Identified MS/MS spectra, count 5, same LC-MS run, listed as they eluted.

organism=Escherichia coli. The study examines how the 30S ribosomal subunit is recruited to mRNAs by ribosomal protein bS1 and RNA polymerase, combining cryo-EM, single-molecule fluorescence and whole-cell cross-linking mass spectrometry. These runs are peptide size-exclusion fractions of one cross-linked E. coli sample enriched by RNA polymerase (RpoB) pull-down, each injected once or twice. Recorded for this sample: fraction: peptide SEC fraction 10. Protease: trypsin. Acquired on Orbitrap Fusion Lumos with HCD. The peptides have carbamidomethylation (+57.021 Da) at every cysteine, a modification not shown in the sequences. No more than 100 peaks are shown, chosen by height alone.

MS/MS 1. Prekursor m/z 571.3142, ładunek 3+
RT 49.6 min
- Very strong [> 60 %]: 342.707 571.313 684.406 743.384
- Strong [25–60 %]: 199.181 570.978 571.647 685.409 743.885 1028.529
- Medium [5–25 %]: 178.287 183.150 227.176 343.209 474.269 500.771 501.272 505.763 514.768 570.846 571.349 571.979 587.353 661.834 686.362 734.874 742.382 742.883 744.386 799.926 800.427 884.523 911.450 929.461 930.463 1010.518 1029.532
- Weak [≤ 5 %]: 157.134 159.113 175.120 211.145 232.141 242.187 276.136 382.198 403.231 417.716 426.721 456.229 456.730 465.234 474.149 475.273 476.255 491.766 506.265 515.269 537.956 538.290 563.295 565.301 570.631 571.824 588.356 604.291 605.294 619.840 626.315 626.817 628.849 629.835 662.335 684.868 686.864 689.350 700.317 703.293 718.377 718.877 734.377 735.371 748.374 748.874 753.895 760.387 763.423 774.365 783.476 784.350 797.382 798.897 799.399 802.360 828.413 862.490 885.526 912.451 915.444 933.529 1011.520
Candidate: IINDEDKTVPLAVER
Probability correct: 99%
Mass error: +3.2 ppm | Protein match: N-acetylmuramic acid 6-phosphate etherase (murQ, Q8XBJ2) | Order not shown by the fragments: E5-D6, V13-E14
Labelled peaks: 684.41 y6 | 571.31 p+++ | 743.38 y13++ | 342.71 y6++ | 743.89 y13++ isotope | 1028.53 b9 | 571.65 p+++ isotope | 199.18 a2 | 685.41 y6 isotope | 929.46 b8 | 474.27 y4 | 343.21 y6++ isotope | 227.18 b2 | 571.98 p+++ 2nd isotope | 799.93 y14++ | 1029.53 b9 isotope | 911.45 b8-H2O | 744.39 y13++ 2nd isotope | 505.76 b9-H2O++ | 1010.52 b9-H2O | 587.35 y5 | 514.77 b9++ | 930.46 b8 isotope | 884.52 y8 | 800.43 y14++ isotope | 686.36 y12++ | 734.87 y13-NH3++ | 183.15 PL-CO internal | 403.23 y3 | 456.23 b8-H2O++ | 828.41 b7 | 783.48 y7 | 912.45 b8-H2O isotope | 211.15 PL internal | 735.37 y13-NH3++ isotope | 465.23 b8++ | 1011.52 b9-H2O isotope | 175.12 y1 | 506.27 b9-H2O++ isotope | 515.27 b9++ isotope | 619.84 b11++ | 885.53 y8 isotope | 628.85 y11++ | 686.86 y12++ isotope | 734.38 y13-H2O++ | 700.32 b6 | 475.27 y4 isotope | 474.15 NDED internal | 456.73 b8-H2O++ isotope | 563.30 b10++ | 588.36 y5 isotope

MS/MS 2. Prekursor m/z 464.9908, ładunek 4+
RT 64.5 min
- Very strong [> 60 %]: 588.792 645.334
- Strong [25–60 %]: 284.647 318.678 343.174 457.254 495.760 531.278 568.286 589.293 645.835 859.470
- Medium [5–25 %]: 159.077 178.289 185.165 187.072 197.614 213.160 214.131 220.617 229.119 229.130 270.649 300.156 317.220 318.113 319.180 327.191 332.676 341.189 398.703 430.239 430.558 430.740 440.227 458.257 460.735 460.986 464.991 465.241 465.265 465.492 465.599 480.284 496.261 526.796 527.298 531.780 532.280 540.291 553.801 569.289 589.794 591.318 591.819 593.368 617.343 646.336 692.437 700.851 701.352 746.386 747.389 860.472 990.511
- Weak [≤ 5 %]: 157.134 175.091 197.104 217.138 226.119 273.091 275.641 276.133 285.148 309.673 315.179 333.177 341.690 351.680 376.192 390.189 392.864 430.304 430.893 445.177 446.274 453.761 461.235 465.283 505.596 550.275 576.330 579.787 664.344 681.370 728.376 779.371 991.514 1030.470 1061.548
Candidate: GREPQLDAMLEHYGIK
Probability correct: 99%
Mass error: +4.9 ppm | Protein match: Oligopeptidase A (prlC, P27298) | Order not shown by the fragments: G1-R2, G14-K16
Labelled peaks: 588.79 y10++ | 645.33 y11++ | 568.29 b5 | 589.29 y10++ isotope | 531.28 y9++ | 645.84 y11++ isotope | 859.47 y7 | 284.65 b5++ | 343.17 b3 | 495.76 y8++ | 746.39 y6 | 531.78 y9++ isotope | 430.24 y7++ | 589.79 y10++ 2nd isotope | 341.19 b6++ | 646.34 y11++ 2nd isotope | 617.34 y5 | 496.26 y8++ isotope | 332.68 b6-NH3++ | 465.24 p++++ isotope | 569.29 b5 isotope | 464.99 p++++ | 860.47 y7 isotope | 229.12 LD internal | 440.23 b4 | 460.74 p-NH3++++ | 990.51 y8 | 480.28 y4 | 430.56 y11+++ | 747.39 y6 isotope | 460.99 p-NH3++++ isotope | 318.11 DAM internal | 465.49 p++++ 2nd isotope | 700.85 y12-NH3++ | 317.22 y3 | 430.74 y7++ isotope | 540.29 a5 | 701.35 y12-NH3++ isotope | 398.70 b7++ | 187.07 DA internal | 532.28 y9++ 2nd isotope | 159.08 DA-CO internal | 220.62 b4++ | 300.16 LDA internal | 214.13 b2 | 285.15 b5++ isotope | 664.34 b6-NH3 | 991.51 y8 isotope | 390.19 b7-NH3++ | 779.37 b7-NH3 | 579.79 y10-H2O++ | 505.60 y13+++ | 461.24 p-NH3++++ 2nd isotope | 333.18 b6-NH3++ isotope | 315.18 a3 | 392.86 y10+++ | 1061.55 y9 | 197.10 b2-NH3 | 226.12 PQ internal | 728.38 y6-H2O | 275.64 b5-H2O++ | 681.37 b6 | 430.89 y11+++ isotope | 276.13 b5-NH3++ | 341.69 b6++ isotope | 550.28 b5-H2O

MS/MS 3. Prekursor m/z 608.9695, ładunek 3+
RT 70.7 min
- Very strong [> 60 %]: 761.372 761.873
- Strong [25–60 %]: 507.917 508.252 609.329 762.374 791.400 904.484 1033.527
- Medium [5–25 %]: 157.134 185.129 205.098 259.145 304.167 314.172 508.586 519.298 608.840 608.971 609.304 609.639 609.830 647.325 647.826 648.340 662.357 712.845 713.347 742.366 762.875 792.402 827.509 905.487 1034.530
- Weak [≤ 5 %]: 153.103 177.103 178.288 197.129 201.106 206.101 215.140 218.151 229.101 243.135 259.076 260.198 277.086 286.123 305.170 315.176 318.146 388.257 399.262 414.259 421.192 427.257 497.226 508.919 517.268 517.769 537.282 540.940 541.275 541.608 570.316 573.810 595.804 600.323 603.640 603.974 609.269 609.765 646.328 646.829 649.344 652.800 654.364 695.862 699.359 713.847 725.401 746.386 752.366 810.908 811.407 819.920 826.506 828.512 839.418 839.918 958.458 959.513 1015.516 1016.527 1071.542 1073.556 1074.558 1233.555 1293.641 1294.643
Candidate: FGVPMGYGGPHAAFFAAK
Probability correct: 99%
Mass error: +2.7 ppm | Protein match: Glycine dehydrogenase (decarboxylating) (gcvP, Q8XD33) | Order not shown by the fragments: G6-Y7, P10-H11, A13-A16, A17-K18
Labelled peaks: 761.37 y15++ | 761.87 y15++ isotope | 507.92 y15+++ | 508.25 y15+++ isotope | 762.37 y15++ 2nd isotope | 508.59 y15+++ 2nd isotope | 205.10 b2 | 609.30 p+++ isotope | 647.33 y13++ | 304.17 b3 | 712.85 y14++ | 647.83 y13++ isotope | 608.97 p+++ | 713.35 y14++ isotope | 609.64 p+++ 2nd isotope | 762.88 y15++ 3rd isotope | 541.28 y16+++ isotope | 839.92 y17++ isotope | 540.94 y16+++ | 508.92 y15+++ 3rd isotope | 713.85 y14++ 2nd isotope | 1073.56 y11 | 1293.64 y13 | 218.15 y2 | 839.42 y17++ | 1294.64 y13 isotope | 305.17 b3 isotope | 811.41 y16++ isotope | 541.61 y16+++ 2nd isotope | 725.40 y7 | 206.10 b2 isotope | 959.51 y9 | 1074.56 y11 isotope | 286.12 PMG internal | 177.10 a2 | 654.36 y6 | 810.91 y16++ | 537.28 y11++

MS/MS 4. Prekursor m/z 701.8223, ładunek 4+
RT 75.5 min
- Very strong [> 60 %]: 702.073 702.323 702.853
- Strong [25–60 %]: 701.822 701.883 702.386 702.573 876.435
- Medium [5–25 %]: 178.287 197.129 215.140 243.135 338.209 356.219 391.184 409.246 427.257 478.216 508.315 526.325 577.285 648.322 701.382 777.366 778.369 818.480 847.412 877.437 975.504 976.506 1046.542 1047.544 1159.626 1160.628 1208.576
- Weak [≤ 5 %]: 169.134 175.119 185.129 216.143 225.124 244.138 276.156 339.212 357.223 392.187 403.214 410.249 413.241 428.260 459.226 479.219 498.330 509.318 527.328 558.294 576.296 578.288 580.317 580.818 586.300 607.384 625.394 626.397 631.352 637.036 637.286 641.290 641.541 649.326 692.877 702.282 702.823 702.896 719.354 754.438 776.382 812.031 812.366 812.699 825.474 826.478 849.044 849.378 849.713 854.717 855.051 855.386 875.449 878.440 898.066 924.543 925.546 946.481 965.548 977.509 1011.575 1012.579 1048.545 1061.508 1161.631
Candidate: IEQLEDKDWEREWMDNFHPMR
Probability correct: 99%
Mass error: +4.2 ppm | Protein match: Ribosomal protein L11 methyltransferase (prmA, P0A8T3) | Order not shown by the fragments: I1-E2, L4-H18, P19-M20
Labelled peaks: 702.07 p++++ isotope | 702.32 p++++ 2nd isotope | 701.82 p++++ | 702.57 p++++ 3rd isotope | 215.14 a2 | 243.14 b2 | 777.37 b12-H2O++ | 403.21 y3 | 855.05 y19+++ isotope | 812.37 y18+++ isotope | 244.14 b2 isotope | 216.14 a2 isotope | 225.12 b2-H2O | 855.39 y19+++ 2nd isotope | 641.29 y19++++ | 812.70 y18+++ 2nd isotope | 641.54 y19++++ isotope | 854.72 y19+++ | 812.03 y18+++ | 175.12 y1

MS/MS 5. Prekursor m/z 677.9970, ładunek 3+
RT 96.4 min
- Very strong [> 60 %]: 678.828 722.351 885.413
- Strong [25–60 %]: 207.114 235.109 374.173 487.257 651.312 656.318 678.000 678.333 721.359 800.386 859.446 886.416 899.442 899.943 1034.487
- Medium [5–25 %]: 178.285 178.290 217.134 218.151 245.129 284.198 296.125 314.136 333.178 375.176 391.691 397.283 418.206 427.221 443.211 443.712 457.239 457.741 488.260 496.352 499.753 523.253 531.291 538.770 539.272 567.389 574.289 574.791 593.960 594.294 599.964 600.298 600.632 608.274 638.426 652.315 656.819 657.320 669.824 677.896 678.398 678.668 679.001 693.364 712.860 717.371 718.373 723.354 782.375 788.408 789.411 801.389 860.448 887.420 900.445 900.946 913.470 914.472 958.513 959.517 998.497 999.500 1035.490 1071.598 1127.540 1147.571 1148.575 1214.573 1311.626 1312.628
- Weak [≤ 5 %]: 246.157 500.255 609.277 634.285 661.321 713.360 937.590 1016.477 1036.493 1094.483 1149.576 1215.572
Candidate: TLAM[+15.9949]IFETYQPGTTTGER
Probability correct: 90%
Mass error: +3.6 ppm | Protein match: HTH-type transcriptional regulator PuuR (puuR, P0A9U6) | Order not shown by the fragments: T1-M4, I5-F6, E7-Q10, G12-R18
Labelled peaks: 800.39 y14++ | 1311.63 b11 | 1312.63 b11 isotope | 1214.57 b10 | 693.36 b6 | 1215.57 b10 isotope